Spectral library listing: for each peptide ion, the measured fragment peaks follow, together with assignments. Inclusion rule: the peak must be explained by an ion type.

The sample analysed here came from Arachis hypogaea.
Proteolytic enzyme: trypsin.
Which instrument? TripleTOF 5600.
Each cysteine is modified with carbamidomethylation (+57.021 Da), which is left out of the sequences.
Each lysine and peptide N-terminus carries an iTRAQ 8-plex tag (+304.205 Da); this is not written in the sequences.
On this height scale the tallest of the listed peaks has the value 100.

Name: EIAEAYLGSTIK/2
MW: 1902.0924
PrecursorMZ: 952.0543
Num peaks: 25
305.214 3 tag ion
406.256 1 a1
434.253 15 b1
451.313 9 y1
519.338 2 a2
547.337 8 b2
564.399 2 y2
618.375 6 b3
665.452 1 y3
747.414 8 b4
790.464 1 a5
809.507 3 y5
818.450 9 b5
922.588 3 y6
943.043 2 precursor-18^2
981.516 6 b6
1085.647 3 y7
1094.593 5 b7
1151.617 1 b8
1156.690 2 y8
1285.737 1 y9
1321.669 2 b10-18
1356.775 2 y10
1469.871 2 y11
1903.082 100 precursor
Posterior probability: 99%

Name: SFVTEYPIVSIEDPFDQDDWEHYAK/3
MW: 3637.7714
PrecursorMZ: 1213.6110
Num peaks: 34
110.071 9 imm(H)
136.075 19 imm(Y)
183.149 17 int. PI-28
211.144 16 int. PI
301.130 5 int. HY
305.212 7 tag ion
310.212 7 int. PIV
392.242 26 b1
451.318 23 y1
488.213 5 int. PFDQ
511.316 11 a2
521.298 11 b2-18
522.353 27 y2
539.310 33 b2
603.237 9 int. PFDQD
610.384 11 a3
638.375 43 b3
685.414 23 y3
721.427 7 b4-18
739.429 19 b4
822.479 6 y4
850.459 15 b5-18
868.468 100 b5
951.520 10 y5
1013.521 5 b6-18
1031.537 5 b6
1128.573 8 b7
1137.588 6 y6
1241.679 12 b8
1252.638 4 y7
1340.733 7 b9
1478.661 6 y9-17
1495.689 5 y9
1854.858 26 y12
Posterior probability: 99%

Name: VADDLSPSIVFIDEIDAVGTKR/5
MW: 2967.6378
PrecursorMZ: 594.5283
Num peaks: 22
175.116 13 y1
272.124 13 int. SPS
305.210 22 tag ion
376.183 14 int. FID
376.285 13 a1
404.276 96 b1
475.307 24 b2
582.351 16 y8^2
590.342 34 b3
705.357 100 b4
748.450 19 y4-17
765.480 20 y4
818.456 11 b5
887.463 22 b6-18
905.489 23 b6
935.589 22 y6
1050.617 34 y7
1071.538 13 b8-18
1089.571 13 b8
1292.764 22 y9
1520.838 13 y11
1767.005 14 y13
Posterior probability: 99%